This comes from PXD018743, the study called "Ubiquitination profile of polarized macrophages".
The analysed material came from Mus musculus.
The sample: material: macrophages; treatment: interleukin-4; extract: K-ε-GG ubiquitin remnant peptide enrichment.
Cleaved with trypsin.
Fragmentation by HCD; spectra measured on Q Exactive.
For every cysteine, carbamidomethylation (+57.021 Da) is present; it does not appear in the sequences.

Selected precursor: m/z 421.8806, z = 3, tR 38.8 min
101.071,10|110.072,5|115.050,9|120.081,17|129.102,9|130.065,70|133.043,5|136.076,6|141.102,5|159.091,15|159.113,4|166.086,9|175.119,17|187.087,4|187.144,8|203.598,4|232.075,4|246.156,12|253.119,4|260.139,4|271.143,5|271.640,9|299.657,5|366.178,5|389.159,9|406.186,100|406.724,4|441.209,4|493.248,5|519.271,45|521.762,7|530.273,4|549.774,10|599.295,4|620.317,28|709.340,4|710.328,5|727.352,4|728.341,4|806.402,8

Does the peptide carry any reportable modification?
Yes. To be listed: a diglycine remnant of ubiquitin on K3.

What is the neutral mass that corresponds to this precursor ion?
In daltons, 1262.620, from (m/z − 1.00728) × 3.

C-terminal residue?
It is arginine (R).

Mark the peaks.
y1 +R = 175.12; y2 +A = 246.16; y3 +C = 406.19; y3²⁺ = 203.60; y4 +I = 519.27; y4²⁺ = 260.14; y5 +T = 620.32; y6 +W = 806.40; y3-NH3 = 389.16; b3-NH3 = 441.21; b5-H2O = 727.35; b5-NH3 = 728.34; a1 = 101.07; internal CA = 232.08; internal K[GG]WT = 530.27; Imm-C(cam) = 133.04; Imm-W = 159.09

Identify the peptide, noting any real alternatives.
1. QSK[GG]WTICAR - 0.99

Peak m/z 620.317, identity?
m/z 620.317 represents y5, namely the last 5 residues (TICAR), charge 1+.

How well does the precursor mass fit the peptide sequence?
The calculated m/z comes out at 421.8803, for an error of +0.8 ppm.